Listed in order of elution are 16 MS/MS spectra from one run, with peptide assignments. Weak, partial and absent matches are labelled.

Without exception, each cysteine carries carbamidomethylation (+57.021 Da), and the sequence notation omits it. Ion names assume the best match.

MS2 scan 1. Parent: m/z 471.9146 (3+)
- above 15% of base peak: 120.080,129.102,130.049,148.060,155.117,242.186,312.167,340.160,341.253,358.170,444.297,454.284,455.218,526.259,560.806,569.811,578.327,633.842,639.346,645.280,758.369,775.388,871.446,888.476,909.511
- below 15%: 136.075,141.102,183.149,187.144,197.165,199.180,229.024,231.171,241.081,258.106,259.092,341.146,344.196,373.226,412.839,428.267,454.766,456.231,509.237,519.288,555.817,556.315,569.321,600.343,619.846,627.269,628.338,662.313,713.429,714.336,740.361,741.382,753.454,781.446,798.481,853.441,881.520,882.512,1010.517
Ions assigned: 148.06 is y1, 662.31 is y5, 775.39 is y6, 888.48 is y7, 358.17 is b4, 455.22 is b5, 526.26 is b6, 639.35 is b7, 454.77 is b9²⁺, 519.29 is b10²⁺, 569.81 is b11²⁺, 633.84 is b12²⁺, 130.05 is y1-H2O, 258.11 is y2-H2O, 259.09 is y2-NH3, 645.28 is y5-NH3, 758.37 is y6-NH3, 871.45 is y7-NH3, 340.16 is b4-H2O, 341.15 is b4-NH3, 509.24 is b6-NH3, 560.81 is b11-H2O²⁺
Top hit: KGGDPALIRETQE, 99%

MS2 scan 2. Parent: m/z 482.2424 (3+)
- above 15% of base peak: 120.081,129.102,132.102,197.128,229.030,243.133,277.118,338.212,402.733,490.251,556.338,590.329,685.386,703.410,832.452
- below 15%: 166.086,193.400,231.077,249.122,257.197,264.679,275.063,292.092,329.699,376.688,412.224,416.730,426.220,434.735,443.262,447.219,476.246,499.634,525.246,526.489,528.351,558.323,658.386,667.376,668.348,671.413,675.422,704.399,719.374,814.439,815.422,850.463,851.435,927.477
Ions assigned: 166.09 is y1, 525.25 is b5, 376.69 is b7²⁺, 851.44 is b8, 426.22 is b8²⁺, 490.25 is b9²⁺, 476.25 is precursor-H2O³⁺, 120.08 is immonium F
Top hit: KGDSHLNVQVSNF, 90%

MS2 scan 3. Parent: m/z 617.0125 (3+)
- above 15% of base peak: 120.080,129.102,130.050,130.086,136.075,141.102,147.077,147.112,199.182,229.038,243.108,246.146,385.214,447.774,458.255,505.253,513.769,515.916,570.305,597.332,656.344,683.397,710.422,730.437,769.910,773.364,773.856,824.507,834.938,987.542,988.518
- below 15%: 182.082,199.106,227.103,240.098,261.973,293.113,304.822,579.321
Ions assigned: 243.11 is y2, 597.33 is y5, 710.42 is y6, 385.21 is b6²⁺, 513.77 is b8²⁺, 570.31 is b9²⁺, 683.40 is b11²⁺, 579.32 is y5-H2O, 505.25 is b8-NH3²⁺
Top hit: KRQQLDEQILLLQHS, 90%

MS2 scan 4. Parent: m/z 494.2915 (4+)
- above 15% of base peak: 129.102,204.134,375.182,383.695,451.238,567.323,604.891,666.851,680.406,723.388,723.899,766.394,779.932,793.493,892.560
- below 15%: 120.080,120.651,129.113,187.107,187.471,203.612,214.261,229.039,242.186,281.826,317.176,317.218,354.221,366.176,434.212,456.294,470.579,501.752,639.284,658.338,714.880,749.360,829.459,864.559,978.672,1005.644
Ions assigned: 204.13 is y2, 317.22 is y3, 604.89 is y11²⁺, 451.24 is b4, 766.39 is b7, 383.70 is b7²⁺, 666.85 is b12²⁺, 723.39 is b13²⁺, 779.93 is b14²⁺, 829.46 is b15²⁺, 187.11 is y2-NH3, 434.21 is b4-NH3, 317.18 is b6-H2O²⁺, 749.36 is b7-NH3, 375.18 is b7-NH3²⁺, 501.75 is b9-NH3²⁺, 658.34 is b12-NH3²⁺, 714.88 is b13-NH3²⁺, 242.19 is internal IK, 567.32 is internal PRVVD, 680.41 is internal PRVVDL, 129.11 is immonium R
Top hit: KNAHVTDPRVVDLLVIKG, 90%

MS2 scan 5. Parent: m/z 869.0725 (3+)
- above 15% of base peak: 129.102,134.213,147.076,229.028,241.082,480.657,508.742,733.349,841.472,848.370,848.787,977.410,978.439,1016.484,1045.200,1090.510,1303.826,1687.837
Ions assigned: 147.08 is y1, 848.37 is y7, 977.41 is y8, 1090.51 is y9, 1016.48 is b8, 508.74 is b8²⁺
Top hit: KM[Oxidation]QQNIQELEEQLEEEESARQ, 90%

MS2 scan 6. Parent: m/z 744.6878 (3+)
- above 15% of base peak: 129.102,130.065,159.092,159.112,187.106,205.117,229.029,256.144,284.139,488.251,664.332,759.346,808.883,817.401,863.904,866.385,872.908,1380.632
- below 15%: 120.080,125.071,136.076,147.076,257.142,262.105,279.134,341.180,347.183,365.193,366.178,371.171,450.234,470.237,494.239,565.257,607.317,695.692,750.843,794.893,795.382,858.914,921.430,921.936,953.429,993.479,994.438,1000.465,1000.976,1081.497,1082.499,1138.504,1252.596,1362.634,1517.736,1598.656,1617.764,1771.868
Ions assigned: 205.12 is y2, 488.25 is y4, 450.23 is b4, 565.26 is b5, 664.33 is b6, 866.39 is b8, 953.43 is b9, 1138.50 is b11, 1380.63 is b13, 759.35 is b14²⁺, 808.88 is b15²⁺, 872.91 is b16²⁺, 921.43 is b17²⁺, 187.11 is y2-H2O, 470.24 is y4-H2O, 1362.63 is b13-H2O, 750.84 is b14-NH3²⁺, 863.90 is b16-H2O²⁺, 256.14 is internal PW-CO, 284.14 is internal PW, 365.19 is internal HVQ, 366.18 is internal EHV, 371.17 is internal PWS, 494.24 is internal EHVQ, 136.08 is immonium Y, 159.09 is immonium W, 921.94 is b17²⁺+i
Top hit: KASYDVSDSGQLEHVQPWSV, 99%

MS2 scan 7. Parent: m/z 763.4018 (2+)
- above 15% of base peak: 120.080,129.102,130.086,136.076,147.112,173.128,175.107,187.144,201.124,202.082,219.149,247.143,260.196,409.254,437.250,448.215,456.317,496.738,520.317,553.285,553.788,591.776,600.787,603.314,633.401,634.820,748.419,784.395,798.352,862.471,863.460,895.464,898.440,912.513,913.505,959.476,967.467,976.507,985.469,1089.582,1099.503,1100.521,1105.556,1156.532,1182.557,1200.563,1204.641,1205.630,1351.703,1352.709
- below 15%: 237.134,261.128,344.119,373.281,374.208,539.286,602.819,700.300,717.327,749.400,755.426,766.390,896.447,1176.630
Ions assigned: 175.11 is y2, 448.22 is b9²⁺, 496.74 is b10²⁺, 1105.56 is b11, 553.29 is b11²⁺, 1204.64 is b12, 602.82 is b12²⁺, 1351.70 is b13, 1176.63 is a12, 120.08 is immonium F, 1352.71 is b13+i
Top hit: KGSPNANEPPLVFVG, 90%

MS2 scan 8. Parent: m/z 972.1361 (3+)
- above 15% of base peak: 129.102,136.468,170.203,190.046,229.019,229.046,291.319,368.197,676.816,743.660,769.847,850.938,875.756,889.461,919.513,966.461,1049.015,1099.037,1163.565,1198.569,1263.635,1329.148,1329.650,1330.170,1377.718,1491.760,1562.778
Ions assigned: 889.46 is y7, 1263.64 is y10, 1491.76 is y12, 1562.78 is y13, 1198.57 is y20²⁺, 1329.15 is y22²⁺, 676.82 is b11²⁺, 769.85 is b13²⁺, 966.46 is precursor-NH3³⁺, 1329.65 is y22²⁺+i
Top hit: KEFNAETFTFHADICTLSEKERQI, 90%

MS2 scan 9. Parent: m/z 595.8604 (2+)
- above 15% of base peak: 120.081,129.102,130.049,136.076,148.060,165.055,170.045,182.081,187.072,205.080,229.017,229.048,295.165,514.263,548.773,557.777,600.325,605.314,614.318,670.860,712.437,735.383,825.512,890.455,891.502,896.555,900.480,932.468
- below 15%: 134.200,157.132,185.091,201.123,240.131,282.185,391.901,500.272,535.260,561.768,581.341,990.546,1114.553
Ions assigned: 182.08 is y1, 295.17 is y2, 712.44 is b7, 825.51 is b8, 896.56 is b9, 581.34 is b6-H2O, 136.08 is immonium Y
Top hit: KVANVSLLALY, 90%

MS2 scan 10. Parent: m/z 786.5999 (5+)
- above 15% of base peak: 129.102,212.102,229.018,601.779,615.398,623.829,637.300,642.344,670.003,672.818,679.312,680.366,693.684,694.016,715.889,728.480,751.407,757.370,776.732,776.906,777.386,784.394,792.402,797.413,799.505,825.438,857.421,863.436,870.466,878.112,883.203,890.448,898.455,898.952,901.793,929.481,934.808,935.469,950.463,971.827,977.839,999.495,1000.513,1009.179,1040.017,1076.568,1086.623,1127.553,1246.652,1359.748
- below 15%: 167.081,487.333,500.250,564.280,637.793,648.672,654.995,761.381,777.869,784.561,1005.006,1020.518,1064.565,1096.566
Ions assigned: 487.33 is y4, 615.40 is y5, 728.48 is y6, 799.51 is y7, 1086.62 is y10, 1246.65 is y11, 623.83 is y11²⁺, 1359.75 is y12, 680.37 is y12²⁺, 715.89 is y13²⁺, 751.41 is y14²⁺, 929.48 is y18²⁺, 878.11 is y25³⁺, 901.79 is y26³⁺, 934.81 is y27³⁺, 1020.52 is y29³⁺, 1096.57 is y31³⁺, 642.34 is b6, 757.37 is b7, 870.47 is b8, 999.50 is b9, 500.25 is b9²⁺, 1127.55 is b10, 564.28 is b10²⁺, 857.42 is b25³⁺, 129.10 is y1-H2O
Top hit: KLADDVDLEQVANETHGHVGADLAALCSEAALQAIRK, 90%
Probably co-isolated: KKVADALTNAVAHVDDM[Oxidation]PNALSALSDLHAH (4+, m/z 785.90): 679.31 is y6, 792.40 is y7, 863.44 is y8, 950.46 is y9

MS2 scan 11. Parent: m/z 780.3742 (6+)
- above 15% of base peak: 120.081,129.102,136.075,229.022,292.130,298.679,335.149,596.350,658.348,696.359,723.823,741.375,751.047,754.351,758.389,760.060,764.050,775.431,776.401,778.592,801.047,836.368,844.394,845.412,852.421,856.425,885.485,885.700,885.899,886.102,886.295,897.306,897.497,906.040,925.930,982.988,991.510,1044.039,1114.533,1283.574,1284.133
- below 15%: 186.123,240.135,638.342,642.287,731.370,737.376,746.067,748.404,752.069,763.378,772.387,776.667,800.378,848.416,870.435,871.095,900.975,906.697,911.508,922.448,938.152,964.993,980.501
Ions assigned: 335.15 is y2, 1283.57 is y11, 642.29 is y11²⁺, 723.82 is y12²⁺, 844.39 is y14²⁺, 925.93 is y15²⁺, 658.35 is b17³⁺, 1044.04 is b18²⁺, 696.36 is b18³⁺, 1284.13 is b22²⁺, 856.43 is b22³⁺, 120.08 is immonium F, 136.08 is immonium Y
Top hit: KTTIQRGLVLRNESCSENYTTDFIYQLYSEEGKGVFDCR, 60% or something unlisted, 40%

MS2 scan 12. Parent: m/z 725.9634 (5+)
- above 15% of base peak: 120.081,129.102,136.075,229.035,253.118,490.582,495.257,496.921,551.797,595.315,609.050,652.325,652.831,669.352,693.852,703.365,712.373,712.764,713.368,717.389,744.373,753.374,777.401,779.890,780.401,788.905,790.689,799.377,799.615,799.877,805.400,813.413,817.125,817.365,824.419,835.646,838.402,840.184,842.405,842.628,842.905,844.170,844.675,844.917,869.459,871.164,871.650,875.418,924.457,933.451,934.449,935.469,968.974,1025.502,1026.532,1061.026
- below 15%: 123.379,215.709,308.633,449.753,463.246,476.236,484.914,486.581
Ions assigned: 253.12 is y2, 933.45 is y15²⁺, 968.97 is y16²⁺, 1025.50 is y17²⁺, 1061.03 is y18²⁺, 495.26 is b8²⁺, 551.80 is b9²⁺, 595.32 is b10²⁺, 652.33 is b11²⁺, 753.37 is b13²⁺, 788.91 is b14²⁺, 824.42 is y13-H2O²⁺, 924.46 is y15-H2O²⁺, 693.85 is b12-H2O²⁺, 744.37 is b13-H2O²⁺, 779.89 is b14-H2O²⁺, 780.40 is b14-NH3²⁺, 120.08 is immonium F, 136.08 is immonium Y
Top hit: KVQRAVCM[Oxidation]LSNTTAIAEAWARLDHKFDLMYA, 90%

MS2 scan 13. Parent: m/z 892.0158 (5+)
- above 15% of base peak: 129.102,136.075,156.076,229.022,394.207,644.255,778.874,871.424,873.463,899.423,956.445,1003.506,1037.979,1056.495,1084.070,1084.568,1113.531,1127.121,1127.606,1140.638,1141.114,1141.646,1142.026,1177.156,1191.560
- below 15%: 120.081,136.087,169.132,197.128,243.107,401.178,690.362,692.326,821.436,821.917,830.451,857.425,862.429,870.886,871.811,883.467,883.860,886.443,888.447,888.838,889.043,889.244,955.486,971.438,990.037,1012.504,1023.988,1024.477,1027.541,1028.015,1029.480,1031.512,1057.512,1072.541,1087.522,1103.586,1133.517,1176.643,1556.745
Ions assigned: 156.08 is y1, 243.11 is y2, 401.18 is y4, 644.26 is y6, 1012.50 is y17²⁺, 1113.53 is y19²⁺, 1142.03 is y20²⁺, 1191.56 is y21²⁺, 690.36 is b5, 1556.75 is b13, 778.87 is b13²⁺, 899.42 is b16²⁺, 956.45 is b17²⁺, 1037.98 is b18²⁺, 692.33 is b18³⁺, 1087.52 is b19²⁺, 1133.52 is y20-NH3²⁺, 873.46 is b7-NH3, 1029.48 is b18-NH3²⁺, 120.08 is immonium F, 136.08 is immonium Y
Top hit: KFWEVISDEHGIDPSGNYVGDSDLQLERISVYYNEASSH, 90%

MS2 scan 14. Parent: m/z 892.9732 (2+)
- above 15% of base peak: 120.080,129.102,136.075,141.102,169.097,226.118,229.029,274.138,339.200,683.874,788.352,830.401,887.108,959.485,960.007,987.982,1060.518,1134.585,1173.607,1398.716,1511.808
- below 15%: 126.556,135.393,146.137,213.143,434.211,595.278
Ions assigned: 274.14 is y3, 1060.52 is b10, 1173.61 is b11, 1398.72 is b13, 1511.81 is b14, 226.12 is b2-H2O, 339.20 is internal LPQ, 120.08 is immonium F
Top hit: KDGVLVDEFGLPQIPAS, 90%

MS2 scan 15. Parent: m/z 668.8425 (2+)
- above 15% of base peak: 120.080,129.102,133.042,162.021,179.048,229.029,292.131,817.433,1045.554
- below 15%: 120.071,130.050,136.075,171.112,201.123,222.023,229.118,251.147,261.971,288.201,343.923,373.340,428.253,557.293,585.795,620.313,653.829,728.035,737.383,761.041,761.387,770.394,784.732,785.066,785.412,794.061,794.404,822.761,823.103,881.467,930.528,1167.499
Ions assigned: 179.05 is y1, 292.13 is y2, 428.25 is b4, 557.29 is b5, 817.43 is b7, 930.53 is b8, 1045.55 is b9, 171.11 is internal GI, 201.12 is internal LD-CO, 229.12 is internal LD, 120.08 is immonium F, 133.04 is immonium C(cam)
Top hit: KGIEELFLDLC, 99%

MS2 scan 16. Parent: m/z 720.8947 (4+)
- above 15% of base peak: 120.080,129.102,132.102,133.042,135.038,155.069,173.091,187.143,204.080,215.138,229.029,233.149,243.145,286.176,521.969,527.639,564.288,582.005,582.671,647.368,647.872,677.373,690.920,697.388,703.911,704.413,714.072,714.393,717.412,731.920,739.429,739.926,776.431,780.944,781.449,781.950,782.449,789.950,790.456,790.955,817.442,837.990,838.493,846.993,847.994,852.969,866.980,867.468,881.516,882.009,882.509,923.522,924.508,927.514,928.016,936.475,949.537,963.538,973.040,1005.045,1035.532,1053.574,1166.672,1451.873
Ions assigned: 564.29 is y5, 677.37 is y6, 776.43 is y7, 936.48 is y8, 1035.53 is y9, 731.92 is b12²⁺, 817.44 is b14²⁺, 866.98 is b15²⁺, 923.52 is b16²⁺, 973.04 is b17²⁺, 120.08 is immonium F, 133.04 is immonium C(cam)
Top hit: KLHVDPENFRLLGNVLVCVLARNFG, 90%

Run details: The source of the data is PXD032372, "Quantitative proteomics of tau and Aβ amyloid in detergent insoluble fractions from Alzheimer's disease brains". Source species: Homo sapiens. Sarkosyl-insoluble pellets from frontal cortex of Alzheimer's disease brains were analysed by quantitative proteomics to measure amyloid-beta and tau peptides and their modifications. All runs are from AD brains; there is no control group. Sample details: material: frontal cortex; clinical group: Alzheimer's disease. Enzyme: Lys-N. Instrument used: Orbitrap Eclipse. Fragmentation used: HCD.